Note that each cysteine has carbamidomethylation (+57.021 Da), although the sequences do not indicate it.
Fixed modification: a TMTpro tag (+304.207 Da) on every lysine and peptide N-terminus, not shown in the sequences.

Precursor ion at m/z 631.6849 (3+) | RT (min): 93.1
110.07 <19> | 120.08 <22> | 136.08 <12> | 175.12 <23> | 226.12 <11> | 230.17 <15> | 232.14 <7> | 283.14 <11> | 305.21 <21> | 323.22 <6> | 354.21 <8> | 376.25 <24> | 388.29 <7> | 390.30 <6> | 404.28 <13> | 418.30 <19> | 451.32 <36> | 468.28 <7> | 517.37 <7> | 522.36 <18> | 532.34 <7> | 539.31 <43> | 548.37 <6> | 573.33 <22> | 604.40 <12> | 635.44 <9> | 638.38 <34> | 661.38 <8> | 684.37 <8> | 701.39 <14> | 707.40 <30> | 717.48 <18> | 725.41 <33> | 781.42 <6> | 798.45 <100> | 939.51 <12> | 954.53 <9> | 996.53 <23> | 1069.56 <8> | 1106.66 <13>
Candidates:
1. AYVSVDGVPQGILDR - very strong, 99%
Elemental formula: C78[13C]7H138N20[15N]2O26 | Precursor error: +0.0 ppm | Cleavages seen: 11 of 14 | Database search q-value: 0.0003 | Observed mass: 1892.033 Da | Order not fixed by the main ion series: G11-D14
Peaks accounted for: 136.08 is immonium Y | 175.12 is y1 | 226.12 is PQ internal | 283.14 is PQG internal | 305.21 is whole tag | 376.25 is b1 | 539.31 is b2 | 573.33 is y5 | 638.38 is b3 | 684.37 is y6-NH3 | 701.39 is y6 | 707.40 is b4-H2O | 725.41 is b4 | 781.42 is y7-NH3 | 798.45 is y7 | 939.51 is b6 | 954.53 is y9 | 996.53 is b7 | 1069.56 is y10

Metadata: The material is from Mus musculus. Conditions of this sample: material: chondrocytes; extract: total protein (unenriched); fraction: 02. Protein cleavage by trypsin. The peptides were measured on Orbitrap Fusion Lumos.